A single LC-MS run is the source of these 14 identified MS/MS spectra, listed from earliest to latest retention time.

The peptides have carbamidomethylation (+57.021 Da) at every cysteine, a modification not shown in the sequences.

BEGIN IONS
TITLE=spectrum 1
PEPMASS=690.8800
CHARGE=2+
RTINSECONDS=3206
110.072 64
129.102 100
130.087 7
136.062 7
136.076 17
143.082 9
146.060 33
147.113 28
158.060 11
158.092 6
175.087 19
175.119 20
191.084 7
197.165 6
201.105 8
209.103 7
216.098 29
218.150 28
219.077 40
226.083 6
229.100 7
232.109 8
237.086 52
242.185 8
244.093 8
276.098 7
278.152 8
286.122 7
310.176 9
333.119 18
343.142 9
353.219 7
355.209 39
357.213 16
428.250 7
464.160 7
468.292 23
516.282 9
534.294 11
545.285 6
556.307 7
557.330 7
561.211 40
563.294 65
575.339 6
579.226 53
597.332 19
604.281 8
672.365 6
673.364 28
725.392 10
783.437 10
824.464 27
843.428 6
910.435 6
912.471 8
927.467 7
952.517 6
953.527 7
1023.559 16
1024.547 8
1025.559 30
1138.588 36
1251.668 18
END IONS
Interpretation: KLDAQVQELHAK isolated at M+1
Conf.: 0.90
PTMs: none | Elemental formula: C60H102N18O19 | Monoisotopic mass: 1378.7569 Da | Intensity explained: 45% | Organism: Homo sapiens | Precursor neutral mass: 1379.745 Da (M+1 peak) | Order not fixed by the main ion series: none
Assignments: 129.102 = y1-H2O, 110.072 = imm H, 355.209 = y3, 1138.588 = y10, 1025.559 = b9, 218.150 = y2, 147.113 = y1, 824.464 = y7, 468.292 = y4, 597.332 = y5, 1251.668 = y11, 357.213 = b3, 1023.559 = y9, 783.437 = b7, 725.392 = y6, 242.185 = b2, 912.471 = b8, 953.527 = y8 isotope, 130.087 = y1-NH3, 556.307 = b5, 428.250 = b4, 952.517 = y8

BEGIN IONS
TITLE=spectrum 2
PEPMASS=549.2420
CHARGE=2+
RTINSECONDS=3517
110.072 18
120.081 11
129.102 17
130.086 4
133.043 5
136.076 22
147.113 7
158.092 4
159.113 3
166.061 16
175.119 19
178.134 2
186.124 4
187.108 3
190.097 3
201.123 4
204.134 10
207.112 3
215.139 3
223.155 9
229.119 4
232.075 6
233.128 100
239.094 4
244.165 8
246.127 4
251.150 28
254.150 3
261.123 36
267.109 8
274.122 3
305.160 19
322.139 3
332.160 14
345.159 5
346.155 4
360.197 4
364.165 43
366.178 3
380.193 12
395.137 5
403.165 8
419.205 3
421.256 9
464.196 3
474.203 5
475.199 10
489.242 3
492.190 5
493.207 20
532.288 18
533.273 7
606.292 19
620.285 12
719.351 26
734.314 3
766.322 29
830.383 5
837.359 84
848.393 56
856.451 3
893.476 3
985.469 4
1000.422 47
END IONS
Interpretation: PYACLECGK
Conf.: 0.99
PTMs: only the fixed ones | Elemental formula: C46H72N12O15S2 | Monoisotopic mass: 1096.4682 Da | Intensity explained: 61% | Organism: Homo sapiens | Precursor neutral mass: 1096.469 Da | Order not fixed by the main ion series: none
Assignments: 233.128 = a2, 837.359 = y7, 1000.422 = y8, 364.165 = y3, 261.123 = b2, 766.322 = y6, 136.076 = imm Y, 493.207 = y4, 606.292 = y5, 129.102 = y1-H2O, 332.160 = b3, 204.134 = y2, 475.199 = y4-H2O, 403.165 = internal-CLE, 147.113 = y1, 232.075 = internal-AC, 133.043 = imm C(cam), 474.203 = internal-ACLE, 492.190 = b4, 345.159 = internal-ACL, 395.137 = internal-YAC, 246.127 = internal-CL-CO, 186.124 = y2-H2O, 130.086 = y1-NH3, 346.155 = y3-H2O, 274.122 = internal-CL, 734.314 = b6, 187.108 = y2-NH3, 464.196 = a4

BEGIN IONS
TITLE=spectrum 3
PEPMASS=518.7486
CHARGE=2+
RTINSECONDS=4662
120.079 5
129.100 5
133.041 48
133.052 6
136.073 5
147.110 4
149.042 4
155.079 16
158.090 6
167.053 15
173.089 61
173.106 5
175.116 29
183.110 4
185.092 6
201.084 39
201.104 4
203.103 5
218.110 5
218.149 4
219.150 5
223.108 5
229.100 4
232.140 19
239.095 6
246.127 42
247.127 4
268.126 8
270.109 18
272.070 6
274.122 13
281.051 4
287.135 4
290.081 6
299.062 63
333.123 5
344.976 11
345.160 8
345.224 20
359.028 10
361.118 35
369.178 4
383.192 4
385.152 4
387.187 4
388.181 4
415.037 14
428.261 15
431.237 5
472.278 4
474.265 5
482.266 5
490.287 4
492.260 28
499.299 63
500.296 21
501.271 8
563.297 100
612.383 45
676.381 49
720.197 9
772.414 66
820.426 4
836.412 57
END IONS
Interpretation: AECLAM(ox)LGR
Conf.: 0.99
PTMs: oxidation on M6 | Elemental formula: C41H73N13O14S2 | Monoisotopic mass: 1035.4841 Da | Intensity explained: 53% | Organism: Homo sapiens | Precursor neutral mass: 1035.483 Da | Order not fixed by the main ion series: A1-E2, G8-R9
Assignments: 563.297 = y5, 772.414 = y7-CH4SO, 499.299 = y5-CH4SO, 836.412 = y7, 676.381 = y6, 612.383 = y6-CH4SO, 246.127 = internal-CL-CO, 361.118 = b3, 492.260 = y4, 345.224 = y3, 232.140 = y2, 428.261 = y4-CH4SO, 274.122 = internal-CL, 345.160 = internal-CLA, 290.081 = internal-EC, 272.070 = internal-EC-H2O, 158.090 = y1-NH3, 333.123 = a3

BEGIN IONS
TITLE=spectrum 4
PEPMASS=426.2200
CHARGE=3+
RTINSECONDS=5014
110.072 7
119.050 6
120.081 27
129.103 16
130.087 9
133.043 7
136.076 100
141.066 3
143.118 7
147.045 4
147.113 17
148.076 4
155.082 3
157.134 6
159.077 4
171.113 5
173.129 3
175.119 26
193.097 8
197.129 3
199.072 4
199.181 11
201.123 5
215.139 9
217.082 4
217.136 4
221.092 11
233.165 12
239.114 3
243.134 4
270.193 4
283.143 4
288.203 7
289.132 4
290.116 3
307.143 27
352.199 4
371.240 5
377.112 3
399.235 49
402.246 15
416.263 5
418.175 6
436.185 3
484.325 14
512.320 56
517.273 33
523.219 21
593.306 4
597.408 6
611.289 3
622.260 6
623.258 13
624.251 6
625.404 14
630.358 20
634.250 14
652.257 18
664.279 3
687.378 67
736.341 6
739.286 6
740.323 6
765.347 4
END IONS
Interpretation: RIEILESECK
Conf.: 0.90
PTMs: only the fixed ones | Elemental formula: C53H93N15O19S | Monoisotopic mass: 1275.6493 Da | Intensity explained: 38% | Organism: Homo sapiens | Precursor neutral mass: 1275.638 Da | Order not fixed by the main ion series: R1-I2
Assignments: 512.320 = b4, 399.235 = b3, 307.143 = y2, 523.219 = y4, 652.257 = y5, 147.113 = y1, 129.103 = y1-H2O, 625.404 = b5, 484.325 = a4, 634.250 = y5-H2O, 130.087 = y1-NH3, 133.043 = imm C(cam), 418.175 = y3-H2O, 597.408 = a5, 371.240 = a3, 270.193 = b2, 289.132 = y2-H2O, 765.347 = y6, 290.116 = y2-NH3, 377.112 = internal-SEC, 436.185 = y3

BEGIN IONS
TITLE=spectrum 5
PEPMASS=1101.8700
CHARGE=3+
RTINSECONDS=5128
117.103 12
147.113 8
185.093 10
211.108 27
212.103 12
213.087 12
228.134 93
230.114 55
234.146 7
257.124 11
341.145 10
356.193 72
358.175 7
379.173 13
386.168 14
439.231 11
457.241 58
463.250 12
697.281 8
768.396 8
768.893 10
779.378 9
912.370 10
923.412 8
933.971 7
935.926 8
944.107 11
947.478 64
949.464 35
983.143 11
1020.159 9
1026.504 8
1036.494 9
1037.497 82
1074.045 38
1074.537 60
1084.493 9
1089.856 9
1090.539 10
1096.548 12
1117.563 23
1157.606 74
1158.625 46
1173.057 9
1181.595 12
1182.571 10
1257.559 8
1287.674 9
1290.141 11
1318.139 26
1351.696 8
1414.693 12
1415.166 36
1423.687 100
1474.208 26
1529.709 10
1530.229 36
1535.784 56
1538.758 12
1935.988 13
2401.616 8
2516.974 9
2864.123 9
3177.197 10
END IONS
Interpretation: VQQTPDGSQQSPDGTQLPSGHPLPATSQGTASK isolated at M+1
Conf.: 0.90
PTMs: none | Elemental formula: C137H220N42O53 | Monoisotopic mass: 3301.5811 Da | Intensity explained: 68% | Organism: Homo sapiens | Precursor neutral mass: 3302.588 Da (M+1 peak) | Order not fixed by the main ion series: V1-Q2, P5-Q9, P12-L17, P18-S19, G20-H21, P22-L23, P24-A25, T26-Q28, G29-A31
Assignments: 1423.687 = y29++, 228.134 = b2, 1157.606 = y12, 356.193 = b3, 947.478 = y10, 1074.537 = y22++ isotope, 457.241 = b4, 1535.784 = y16, 230.114 = internal-QT, 1074.045 = y22++, 1415.166 = y29-NH3++, 211.108 = b2-NH3, 1474.208 = y30++, 1117.563 = y23++, 379.173 = internal-PSGH, 1181.595 = y24++, 463.250 = y5, 1414.693 = y29-H2O++, 212.103 = internal-QT-H2O, 213.087 = internal-PD, 257.124 = internal-QQ, 439.231 = b4-H2O, 983.143 = y30+++, 768.893 = y16++ isotope, 1529.709 = y31-NH3++, 185.093 = internal-SP, 779.378 = y8, 1173.057 = y24-NH3++, 923.412 = b9-H2O, 768.396 = y16++, 1351.696 = y14, 147.113 = y1, 234.146 = y2, 358.175 = internal-QQT

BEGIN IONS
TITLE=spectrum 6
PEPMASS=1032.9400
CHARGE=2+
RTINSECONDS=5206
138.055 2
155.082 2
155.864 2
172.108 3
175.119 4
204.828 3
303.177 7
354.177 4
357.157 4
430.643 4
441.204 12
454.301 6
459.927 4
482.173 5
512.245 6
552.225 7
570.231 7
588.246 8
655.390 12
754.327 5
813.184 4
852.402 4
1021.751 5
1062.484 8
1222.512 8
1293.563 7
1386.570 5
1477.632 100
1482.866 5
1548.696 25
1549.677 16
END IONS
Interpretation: SSGPGMAPSACCCSPAALQR
Conf.: 0.90
PTMs: only the fixed ones | Elemental formula: C80H133N27O29S4 | Monoisotopic mass: 2063.8645 Da | Intensity explained: 59% | Organism: Homo sapiens | Precursor neutral mass: 2063.865 Da | Order not fixed by the main ion series: S1-A7, P8-S9, C12-S14, P15-L18
Assignments: 1477.632 = y13, 655.390 = y6, 588.246 = b7, 1222.512 = y10, 1062.484 = y9, 570.231 = b7-H2O, 303.177 = y2, 1293.563 = y11, 754.327 = b9-H2O, 357.157 = internal-PGMA, 175.119 = y1, 155.082 = internal-GP

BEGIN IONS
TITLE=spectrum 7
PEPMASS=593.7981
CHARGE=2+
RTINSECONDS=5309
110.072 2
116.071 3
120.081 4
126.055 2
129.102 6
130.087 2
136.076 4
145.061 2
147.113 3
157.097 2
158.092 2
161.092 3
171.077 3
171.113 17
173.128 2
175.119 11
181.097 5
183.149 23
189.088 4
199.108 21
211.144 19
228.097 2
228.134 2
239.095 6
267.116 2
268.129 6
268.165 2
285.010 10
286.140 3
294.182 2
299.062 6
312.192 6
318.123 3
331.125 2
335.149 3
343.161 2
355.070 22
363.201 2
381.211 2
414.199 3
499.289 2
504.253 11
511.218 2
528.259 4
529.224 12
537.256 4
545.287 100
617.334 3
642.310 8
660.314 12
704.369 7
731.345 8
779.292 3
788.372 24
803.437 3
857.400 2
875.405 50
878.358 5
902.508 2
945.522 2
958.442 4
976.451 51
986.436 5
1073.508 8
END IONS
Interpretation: LPTSGADPLCR
Conf.: 0.99
PTMs: only the fixed ones | Elemental formula: C49H83N15O17S | Monoisotopic mass: 1185.5812 Da | Intensity explained: 77% | Organism: Homo sapiens | Precursor neutral mass: 1185.582 Da | Order not fixed by the main ion series: P8-L9
Assignments: 545.287 = y4, 976.451 = y9, 875.405 = y8, 788.372 = y7, 183.149 = a2, 199.108 = internal-PT, 211.144 = b2, 171.113 = internal-PT-CO, 660.314 = y5, 529.224 = internal-PTSGAD, 175.119 = y1, 1073.508 = y10, 642.310 = b7, 731.345 = y6, 312.192 = b3, 268.129 = internal-PTS-H2O, 181.097 = internal-PT-H2O, 528.259 = y4-NH3, 189.088 = internal-TS, 537.256 = y10++, 958.442 = y9-H2O, 414.199 = internal-PTSGA, 335.149 = y2, 318.123 = y2-NH3, 171.077 = internal-TS-H2O, 161.092 = internal-TS-CO, 286.140 = internal-PTS, 331.125 = internal-SGAD, 857.400 = y8-H2O, 145.061 = internal-SG, 381.211 = b4-H2O, 294.182 = b3-H2O, 343.161 = internal-PTSG, 158.092 = y1-NH3

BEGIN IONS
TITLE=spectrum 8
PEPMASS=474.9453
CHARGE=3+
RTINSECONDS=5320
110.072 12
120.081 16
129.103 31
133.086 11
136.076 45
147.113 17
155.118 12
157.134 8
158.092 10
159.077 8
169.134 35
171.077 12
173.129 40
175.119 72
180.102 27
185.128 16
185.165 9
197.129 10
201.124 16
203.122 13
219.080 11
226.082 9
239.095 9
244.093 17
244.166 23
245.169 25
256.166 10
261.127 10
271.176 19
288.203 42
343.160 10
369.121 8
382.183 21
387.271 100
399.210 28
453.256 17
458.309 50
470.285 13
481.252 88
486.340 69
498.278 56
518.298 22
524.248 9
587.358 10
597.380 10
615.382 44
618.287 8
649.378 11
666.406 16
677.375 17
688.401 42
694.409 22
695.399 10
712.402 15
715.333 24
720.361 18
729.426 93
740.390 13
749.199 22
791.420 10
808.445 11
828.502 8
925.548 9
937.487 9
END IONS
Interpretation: QNRVPVNEVVIR
Conf.: 0.99
PTMs: none | Elemental formula: C61H107N21O18 | Monoisotopic mass: 1421.8103 Da | Intensity explained: 54% | Organism: Homo sapiens | Precursor neutral mass: 1421.814 Da | Order not fixed by the main ion series: Q1-R3
Assignments: 387.271 = y3, 729.426 = y6, 481.252 = b4-NH3, 175.119 = y1, 486.340 = y4, 498.278 = b4, 615.382 = y5, 288.203 = y2, 169.134 = internal-VP-CO, 399.210 = b3, 382.183 = b3-NH3, 271.176 = y2-NH3, 677.375 = b6-NH3, 244.093 = internal-NE, 712.402 = y6-NH3, 470.285 = a4, 808.445 = b7, 197.129 = internal-VP, 343.160 = internal-VNE, 158.092 = y1-NH3, 791.420 = b7-NH3, 937.487 = b8, 925.548 = y8, 226.082 = b2-NH3, 828.502 = y7

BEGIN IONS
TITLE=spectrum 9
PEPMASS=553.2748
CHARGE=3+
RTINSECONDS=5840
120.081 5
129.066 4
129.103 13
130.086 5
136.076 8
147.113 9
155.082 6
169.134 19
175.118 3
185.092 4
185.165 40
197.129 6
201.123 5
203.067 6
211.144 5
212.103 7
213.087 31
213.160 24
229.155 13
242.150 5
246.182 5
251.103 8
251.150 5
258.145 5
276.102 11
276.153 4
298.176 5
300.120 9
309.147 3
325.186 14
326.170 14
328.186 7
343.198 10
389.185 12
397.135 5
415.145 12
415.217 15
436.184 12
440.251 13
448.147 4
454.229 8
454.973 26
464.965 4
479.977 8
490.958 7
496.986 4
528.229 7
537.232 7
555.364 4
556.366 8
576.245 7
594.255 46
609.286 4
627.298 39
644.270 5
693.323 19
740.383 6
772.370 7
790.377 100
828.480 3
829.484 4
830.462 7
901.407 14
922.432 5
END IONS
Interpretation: LVDSPDIQPVGTCEK
Conf.: 0.99
PTMs: only the fixed ones | Elemental formula: C70H116N18O26S | Monoisotopic mass: 1656.8029 Da | Intensity explained: 70% | Organism: Homo sapiens | Precursor neutral mass: 1656.803 Da | Order not fixed by the main ion series: L1-V2, P5-D6
Assignments: 790.377 = y7, 594.255 = y5, 185.165 = a2, 627.298 = b6, 213.087 = internal-PD, 213.160 = b2, 169.134 = internal-PV-CO, 693.323 = y6, 415.217 = b4, 901.407 = y8-NH3, 325.186 = internal-QPV, 326.170 = internal-PDI, 129.103 = y1-H2O, 436.184 = y3, 415.145 = internal-DSPD, 300.120 = internal-DSP, 147.113 = y1, 454.229 = internal-PDIQ, 328.186 = b3, 537.232 = y4, 576.245 = y5-H2O, 772.370 = y7-H2O, 197.129 = internal-PV, 740.383 = b7, 203.067 = internal-DS, 242.150 = internal-IQ, 644.270 = internal-PVGTCE, 130.086 = y1-NH3, 258.145 = y2-H2O, 609.286 = b6-H2O, 276.153 = y2, 448.147 = internal-GTCE, 185.092 = internal-SP

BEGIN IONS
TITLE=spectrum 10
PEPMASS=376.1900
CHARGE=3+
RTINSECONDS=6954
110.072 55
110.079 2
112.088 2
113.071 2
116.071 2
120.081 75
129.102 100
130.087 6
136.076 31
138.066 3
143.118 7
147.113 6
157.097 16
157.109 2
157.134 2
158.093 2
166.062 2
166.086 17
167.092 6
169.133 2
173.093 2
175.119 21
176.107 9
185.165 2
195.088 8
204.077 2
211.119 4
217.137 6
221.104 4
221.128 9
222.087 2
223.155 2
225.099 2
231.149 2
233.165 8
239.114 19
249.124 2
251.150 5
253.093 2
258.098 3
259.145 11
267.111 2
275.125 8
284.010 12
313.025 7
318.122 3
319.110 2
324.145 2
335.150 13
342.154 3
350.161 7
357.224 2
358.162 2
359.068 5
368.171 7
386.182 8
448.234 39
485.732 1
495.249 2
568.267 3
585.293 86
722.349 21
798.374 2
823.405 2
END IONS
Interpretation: (carb)-IFTHHLCR
Conf.: 0.99
PTMs: carbamylation on the N-terminus | Elemental formula: C49H75N17O12S | Monoisotopic mass: 1125.5502 Da | Intensity explained: 72% | Organism: Homo sapiens | Precursor neutral mass: 1125.548 Da | Order not fixed by the main ion series: none
Assignments: 129.102 = a1, 585.293 = y4, 120.081 = imm F, 110.072 = imm H, 448.234 = y3, 175.119 = y1, 722.349 = y5, 239.114 = internal-TH, 157.097 = b1, 335.150 = y2, 221.128 = internal-FT-CO, 386.182 = internal-FTH, 275.125 = internal-HH, 368.171 = internal-FTH-H2O, 251.150 = internal-HL, 211.119 = internal-TH-CO, 221.104 = internal-TH-H2O, 318.122 = y2-NH3, 568.267 = y4-NH3, 249.124 = internal-FT, 223.155 = internal-HL-CO, 157.109 = y1-H2O, 823.405 = y6, 112.088 = imm R-NH3, 158.093 = y1-NH3

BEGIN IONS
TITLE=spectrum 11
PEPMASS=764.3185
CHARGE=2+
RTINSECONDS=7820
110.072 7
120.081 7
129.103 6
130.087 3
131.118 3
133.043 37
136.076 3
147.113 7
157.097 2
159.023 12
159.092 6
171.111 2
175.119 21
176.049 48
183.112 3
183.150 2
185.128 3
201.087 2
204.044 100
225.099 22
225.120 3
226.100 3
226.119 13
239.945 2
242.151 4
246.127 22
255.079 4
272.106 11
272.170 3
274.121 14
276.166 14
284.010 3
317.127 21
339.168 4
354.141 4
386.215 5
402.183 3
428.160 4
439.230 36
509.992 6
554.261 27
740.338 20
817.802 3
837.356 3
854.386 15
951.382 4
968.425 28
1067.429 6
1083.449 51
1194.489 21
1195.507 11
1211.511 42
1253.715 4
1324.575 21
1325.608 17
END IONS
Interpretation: (carb)-CLQDNNWDYTR
Conf.: 0.99
PTMs: carbamylation on the N-terminus | Elemental formula: C63H90N20O23S | Monoisotopic mass: 1526.6208 Da | Intensity explained: 67% | Organism: Homo sapiens | Precursor neutral mass: 1526.622 Da | Order not fixed by the main ion series: none
Assignments: 204.044 = b1, 1083.449 = y8, 176.049 = a1, 1211.511 = y9, 133.043 = imm C(cam), 439.230 = y3, 968.425 = y7, 554.261 = y4, 175.119 = y1, 317.127 = b2, 1194.489 = y9-NH3, 740.338 = y5, 854.386 = y6, 276.166 = y2, 159.092 = imm W, 242.151 = internal-LQ, 428.160 = b3-NH3, 136.076 = imm Y, 837.356 = y6-NH3

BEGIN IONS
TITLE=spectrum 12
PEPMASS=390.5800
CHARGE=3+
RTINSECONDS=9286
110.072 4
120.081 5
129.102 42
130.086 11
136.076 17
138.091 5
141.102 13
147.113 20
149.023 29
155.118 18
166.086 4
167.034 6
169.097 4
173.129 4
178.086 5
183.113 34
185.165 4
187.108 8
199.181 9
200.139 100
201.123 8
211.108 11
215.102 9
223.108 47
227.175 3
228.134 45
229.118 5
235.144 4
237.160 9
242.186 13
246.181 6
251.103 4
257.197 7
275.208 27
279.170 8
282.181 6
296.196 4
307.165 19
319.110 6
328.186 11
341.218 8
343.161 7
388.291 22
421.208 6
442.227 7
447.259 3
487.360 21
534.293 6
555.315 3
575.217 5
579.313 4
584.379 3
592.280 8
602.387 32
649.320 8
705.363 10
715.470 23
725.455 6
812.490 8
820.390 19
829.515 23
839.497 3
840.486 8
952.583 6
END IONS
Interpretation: NLLNLDVIKK
Conf.: 0.99
PTMs: none | Elemental formula: C53H96N14O15 | Monoisotopic mass: 1168.7180 Da | Intensity explained: 57% | Organism: Homo sapiens | Precursor neutral mass: 1168.718 Da | Order not fixed by the main ion series: N1-L2
Assignments: 200.139 = a2, 228.134 = b2, 129.102 = y1-H2O, 602.387 = y5, 275.208 = y2, 715.470 = y6, 829.515 = y7, 388.291 = y3, 487.360 = y4, 147.113 = y1, 242.186 = internal-IK, 130.086 = y1-NH3, 211.108 = b2-NH3, 328.186 = internal-LDV, 215.102 = internal-DV, 199.181 = internal-LL-CO, 201.123 = internal-LD-CO, 341.218 = b3, 812.490 = y7-NH3, 187.108 = internal-DV-CO, 442.227 = internal-NLDV, 343.161 = internal-NLD, 257.197 = y2-H2O, 229.118 = internal-LD, 584.379 = y5-H2O, 227.175 = internal-LL

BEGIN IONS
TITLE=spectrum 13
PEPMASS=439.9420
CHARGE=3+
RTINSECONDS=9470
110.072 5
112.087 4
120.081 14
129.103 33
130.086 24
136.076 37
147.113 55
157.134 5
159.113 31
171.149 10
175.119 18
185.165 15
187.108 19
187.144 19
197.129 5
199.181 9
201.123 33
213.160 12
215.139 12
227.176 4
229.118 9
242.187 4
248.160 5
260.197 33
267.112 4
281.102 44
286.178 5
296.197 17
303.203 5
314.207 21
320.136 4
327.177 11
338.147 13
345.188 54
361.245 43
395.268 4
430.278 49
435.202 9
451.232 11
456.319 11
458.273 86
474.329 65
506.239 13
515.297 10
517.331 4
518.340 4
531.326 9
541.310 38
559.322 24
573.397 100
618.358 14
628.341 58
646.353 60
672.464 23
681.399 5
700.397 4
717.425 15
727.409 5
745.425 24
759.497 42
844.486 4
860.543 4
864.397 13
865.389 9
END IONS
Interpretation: RTSLTSVVLTLK
Conf.: 0.99
PTMs: none | Elemental formula: C58H108N16O18 | Monoisotopic mass: 1316.8028 Da | Intensity explained: 80% | Organism: Homo sapiens | Precursor neutral mass: 1316.804 Da | Order not fixed by the main ion series: R1-S3
Assignments: 573.397 = y5, 458.273 = b4, 474.329 = y4, 646.353 = b6, 628.341 = b6-H2O, 147.113 = y1, 345.188 = b3, 430.278 = a4, 361.245 = y3, 759.497 = y7, 541.310 = b5-H2O, 129.103 = y1-H2O, 201.123 = internal-SL, 260.197 = y2, 159.113 = internal-SV-CO, 130.086 = y1-NH3, 745.425 = b7, 559.322 = b5, 672.464 = y6, 314.207 = internal-VLT, 187.144 = internal-LT-CO, 187.108 = internal-SV, 296.197 = internal-VLT-H2O, 717.425 = a7, 185.165 = internal-VL-CO, 618.358 = a6, 215.139 = internal-LT, 213.160 = internal-VL, 456.319 = y4-H2O, 327.177 = b3-H2O, 531.326 = a5, 286.178 = internal-SVV, 197.129 = internal-LT-H2O, 727.409 = b7-H2O, 242.187 = y2-H2O, 844.486 = b8, 112.087 = imm R-NH3, 860.543 = y8

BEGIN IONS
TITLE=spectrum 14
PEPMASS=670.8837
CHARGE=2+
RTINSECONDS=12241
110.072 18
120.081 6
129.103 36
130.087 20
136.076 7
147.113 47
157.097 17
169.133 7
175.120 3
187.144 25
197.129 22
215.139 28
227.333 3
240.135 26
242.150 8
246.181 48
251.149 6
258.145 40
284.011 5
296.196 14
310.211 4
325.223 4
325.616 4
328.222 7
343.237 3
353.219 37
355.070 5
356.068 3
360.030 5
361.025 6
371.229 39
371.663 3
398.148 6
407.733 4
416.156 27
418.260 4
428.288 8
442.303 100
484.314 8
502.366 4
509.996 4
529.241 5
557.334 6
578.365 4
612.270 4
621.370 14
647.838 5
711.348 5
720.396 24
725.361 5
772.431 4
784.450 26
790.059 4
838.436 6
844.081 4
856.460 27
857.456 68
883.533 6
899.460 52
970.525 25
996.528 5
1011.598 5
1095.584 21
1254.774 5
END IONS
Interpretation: (carb)-LTLLHYDPVVK
Conf.: 0.99
PTMs: carbamylation on the N-terminus | Elemental formula: C63H101N15O17 | Monoisotopic mass: 1339.7500 Da | Intensity explained: 83% | Organism: Homo sapiens | Precursor neutral mass: 1339.753 Da | Order not fixed by the main ion series: none
Assignments: 442.303 = y4, 857.456 = y7, 899.460 = b7, 246.181 = y2, 147.113 = y1, 258.145 = b2, 371.229 = b3, 353.219 = b3-H2O, 129.103 = a1, 215.139 = internal-TL, 416.156 = internal-HYD, 240.135 = b2-H2O, 784.450 = b6, 187.144 = internal-TL-CO, 970.525 = y8, 720.396 = y6, 197.129 = internal-PV, 1095.584 = b9, 130.087 = y1-NH3, 110.072 = imm H, 157.097 = b1, 296.196 = internal-PVV, 621.370 = b5, 484.314 = b4, 169.133 = internal-PV-CO, 136.076 = imm Y, 328.222 = y3-NH3, 251.149 = internal-LH, 557.334 = y5, 996.528 = b8, 529.241 = internal-LHYD, 343.237 = a3

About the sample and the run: In terms of species, the sample is from Homo sapiens. The sample: strain: HEK293T; material: cells; method: Q Exactive, data-dependent MS/MS. Protease used: trypsin. These are HCD spectra.